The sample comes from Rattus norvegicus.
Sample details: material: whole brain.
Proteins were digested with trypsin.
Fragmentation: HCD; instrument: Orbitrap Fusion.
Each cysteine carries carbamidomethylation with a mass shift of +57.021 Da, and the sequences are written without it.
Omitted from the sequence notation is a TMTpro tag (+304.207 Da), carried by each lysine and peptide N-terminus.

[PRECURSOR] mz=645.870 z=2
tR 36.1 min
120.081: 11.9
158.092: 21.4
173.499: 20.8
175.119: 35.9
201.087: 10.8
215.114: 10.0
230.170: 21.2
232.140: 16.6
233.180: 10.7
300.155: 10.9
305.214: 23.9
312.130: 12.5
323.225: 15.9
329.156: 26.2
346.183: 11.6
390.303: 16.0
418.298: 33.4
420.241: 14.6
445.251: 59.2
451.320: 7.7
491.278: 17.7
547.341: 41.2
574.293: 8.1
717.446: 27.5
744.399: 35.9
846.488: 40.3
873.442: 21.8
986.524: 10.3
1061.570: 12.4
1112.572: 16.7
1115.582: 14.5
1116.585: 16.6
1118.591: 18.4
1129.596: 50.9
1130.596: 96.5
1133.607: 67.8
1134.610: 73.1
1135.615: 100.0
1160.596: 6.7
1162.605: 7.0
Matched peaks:
mz,ion
175.119,y1 +R
232.140,y2 +G
346.183,y3 +N
445.251,y4 +V
574.293,y5 +E
744.399,y7 +VA
873.442,y8 +E
418.298,b1 +L
547.341,b2 +E
717.446,b4 +VA
846.488,b5 +E
158.092,y1-NH3
215.114,y2-NH3
329.156,y3-NH3
390.303,a1
300.155,int(EVA)
305.214,tag ion
Potential peptides:
#1 LEVAEVNGR [almost certain, 99%]
Monoisotopic mass: 1289.7264 Da; Matched intensity: 41%; Cleavages seen: 7 of 8; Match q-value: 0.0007; Protein: Calcium-binding and coiled-coil domain-containing protein 1 (Calcoco1, Q66HR5); Neutral mass: 1289.725 Da; Order taken from the database: V3-A4